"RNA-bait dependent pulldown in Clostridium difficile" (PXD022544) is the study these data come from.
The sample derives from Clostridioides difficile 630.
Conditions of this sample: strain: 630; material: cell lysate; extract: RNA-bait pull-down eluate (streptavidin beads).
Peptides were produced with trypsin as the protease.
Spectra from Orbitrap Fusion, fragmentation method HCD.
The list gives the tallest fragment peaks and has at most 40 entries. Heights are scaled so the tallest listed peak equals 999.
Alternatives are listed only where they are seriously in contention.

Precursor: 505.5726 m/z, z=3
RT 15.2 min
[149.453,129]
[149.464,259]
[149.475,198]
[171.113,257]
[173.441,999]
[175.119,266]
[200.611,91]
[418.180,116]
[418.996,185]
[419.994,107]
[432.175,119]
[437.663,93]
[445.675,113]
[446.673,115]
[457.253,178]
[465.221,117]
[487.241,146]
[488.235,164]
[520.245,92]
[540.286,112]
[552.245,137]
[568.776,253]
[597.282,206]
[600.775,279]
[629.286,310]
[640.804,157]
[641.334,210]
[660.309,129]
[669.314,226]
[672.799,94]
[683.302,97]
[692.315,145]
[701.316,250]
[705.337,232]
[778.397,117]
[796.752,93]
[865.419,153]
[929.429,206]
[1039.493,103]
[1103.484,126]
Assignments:
mz,ion
175.119,y1 +R
457.253,y4 +GPQ
705.337,y6 +TM[Oxidation]
929.429,y8 +SH
465.221,y8++
1103.484,y10 +SS
552.245,y10++
600.775,y11++ +P
629.286,y12++ +G
672.799,y13++ +S
701.316,y14++ +G
171.113,b2 +IG
540.286,y5-CH4SO
641.334,y6-CH4SO
778.397,y7-CH4SO
1039.493,y10-CH4SO
568.776,y11-CH4SO++
597.282,y12-CH4SO++
640.804,y13-CH4SO++
669.314,y14-CH4SO++
692.315,y14-H2O++
Assignment: IGSGPSSSHTM[Oxidation]GPQR, 99%
Mods: oxidation on M11 | Formula: C60H99N21O23S | Calculated monoisotopic mass: 1513.6943 Da | Source protein: L-serine dehydratase (sdaB, Q17ZW7) | Protein's organism: Clostridioides difficile | Precursor neutral mass: 1513.696 Da | Order taken from the database: S8-H9, T10-M11, G12-Q14